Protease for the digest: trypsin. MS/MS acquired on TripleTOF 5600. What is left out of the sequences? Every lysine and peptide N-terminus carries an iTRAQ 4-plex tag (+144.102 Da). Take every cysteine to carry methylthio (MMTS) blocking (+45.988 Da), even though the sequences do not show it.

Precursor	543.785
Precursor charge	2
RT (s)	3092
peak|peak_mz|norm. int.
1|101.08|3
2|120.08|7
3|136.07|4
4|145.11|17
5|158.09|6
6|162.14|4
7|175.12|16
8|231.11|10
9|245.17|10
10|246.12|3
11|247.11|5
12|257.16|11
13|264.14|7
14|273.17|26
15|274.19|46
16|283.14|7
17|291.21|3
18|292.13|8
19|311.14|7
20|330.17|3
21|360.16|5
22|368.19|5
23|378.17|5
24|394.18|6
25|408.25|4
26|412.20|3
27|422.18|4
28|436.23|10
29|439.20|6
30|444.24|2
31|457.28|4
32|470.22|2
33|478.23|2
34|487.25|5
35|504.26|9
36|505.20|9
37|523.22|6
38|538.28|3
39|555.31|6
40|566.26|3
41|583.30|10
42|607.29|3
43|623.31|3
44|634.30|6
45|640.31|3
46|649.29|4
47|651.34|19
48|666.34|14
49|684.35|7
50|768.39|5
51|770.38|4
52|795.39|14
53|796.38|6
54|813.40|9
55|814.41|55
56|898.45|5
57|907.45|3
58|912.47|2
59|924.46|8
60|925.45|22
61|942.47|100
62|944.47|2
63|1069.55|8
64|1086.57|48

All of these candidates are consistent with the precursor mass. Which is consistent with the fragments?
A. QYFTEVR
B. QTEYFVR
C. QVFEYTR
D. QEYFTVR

A, i.e. QYFTEVR. Series b and y, matched ions: 8 for A, 6 for B, 4 for C and 6 for D.

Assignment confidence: very high, 99%
Peaks accounted for:
120.08 imm F
136.07 imm Y
145.11 cleaved tag
158.09 y(1)-NH3
175.12 y(1)
245.17 a(1)
257.16 y(2)-NH3
273.17 b(1)
274.19 y(2)
283.14 int. YF-CO
311.14 int. YF
330.17 int. TEV
360.16 int. FTE-H2O
378.17 int. FTE
436.23 b(2)
487.25 y(4)-NH3
555.31 a(3)
583.30 b(3)
651.34 y(5)
666.34 b(4)-H2O
684.35 b(4)
795.39 b(5)-H2O
814.41 y(6)
1086.57 prec